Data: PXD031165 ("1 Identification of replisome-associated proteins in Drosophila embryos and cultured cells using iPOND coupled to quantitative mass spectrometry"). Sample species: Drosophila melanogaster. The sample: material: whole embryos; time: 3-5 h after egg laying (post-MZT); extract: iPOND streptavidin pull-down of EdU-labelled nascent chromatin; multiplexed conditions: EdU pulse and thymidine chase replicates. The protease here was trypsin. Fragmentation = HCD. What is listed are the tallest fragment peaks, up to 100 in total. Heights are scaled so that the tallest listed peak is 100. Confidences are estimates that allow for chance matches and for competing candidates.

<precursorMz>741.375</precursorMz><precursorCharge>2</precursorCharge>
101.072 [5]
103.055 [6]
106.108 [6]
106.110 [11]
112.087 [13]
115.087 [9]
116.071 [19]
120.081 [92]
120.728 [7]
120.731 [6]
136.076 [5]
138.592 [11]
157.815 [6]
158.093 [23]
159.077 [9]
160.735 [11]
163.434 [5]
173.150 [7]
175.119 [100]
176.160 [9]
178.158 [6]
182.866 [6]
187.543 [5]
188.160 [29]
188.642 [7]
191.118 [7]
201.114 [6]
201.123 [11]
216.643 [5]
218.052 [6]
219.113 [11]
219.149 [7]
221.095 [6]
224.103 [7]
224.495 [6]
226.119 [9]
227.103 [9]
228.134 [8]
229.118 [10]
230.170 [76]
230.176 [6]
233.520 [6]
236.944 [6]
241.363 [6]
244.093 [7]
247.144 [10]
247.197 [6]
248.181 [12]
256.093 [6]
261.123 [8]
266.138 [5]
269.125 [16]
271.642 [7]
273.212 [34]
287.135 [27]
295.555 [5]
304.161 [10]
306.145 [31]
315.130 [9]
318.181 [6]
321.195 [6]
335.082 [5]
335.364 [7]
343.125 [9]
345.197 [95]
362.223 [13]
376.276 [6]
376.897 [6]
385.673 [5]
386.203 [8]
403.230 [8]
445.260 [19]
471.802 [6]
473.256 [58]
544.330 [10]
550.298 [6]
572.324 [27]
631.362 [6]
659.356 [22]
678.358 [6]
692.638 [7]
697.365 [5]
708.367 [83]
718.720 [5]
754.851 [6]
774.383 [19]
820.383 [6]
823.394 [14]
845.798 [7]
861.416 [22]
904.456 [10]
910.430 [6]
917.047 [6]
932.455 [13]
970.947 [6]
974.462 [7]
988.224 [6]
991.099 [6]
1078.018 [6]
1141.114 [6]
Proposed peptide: (+229.16)-DQVSN(+0.98)SAFVER
Chance of being right: 99%
Chemical formula: C60[13C]4H101N16[15N]O23 | Share of listed intensity explained: 63% | Backbone bonds with an ion: 10 of 10 | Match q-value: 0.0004
Fragment matches: 101.072 is immonium Q; 112.087 is immonium R-NH3; 120.081 is immonium F; 158.093 is y_1-NH3; 159.077 is internal SA; 175.119 is y_1; 191.118 is internal AF-CO; 201.123 is internal VE-CO; 219.113 is internal AF; 219.149 is internal FV-CO; 228.134 is internal QV; 229.118 is internal VE; 230.170 is whole tag; 247.144 is internal FV; 287.135 is y_2-NH3; 304.161 is y_2; 306.145 is internal SAF; 318.181 is internal AFV; 345.197 is b_1; 386.203 is y_3-NH3; 403.230 is y_3; 445.260 is a_2; 473.256 is b_2; 544.330 is a_3; 550.298 is y_4; 572.324 is b_3; 631.362 is a_4; 659.356 is b_4; 708.367 is y_6; 774.383 is b_5; 823.394 is y_7; 861.416 is b_6; 904.456 is a_7; 910.430 is y_8; 932.455 is b_7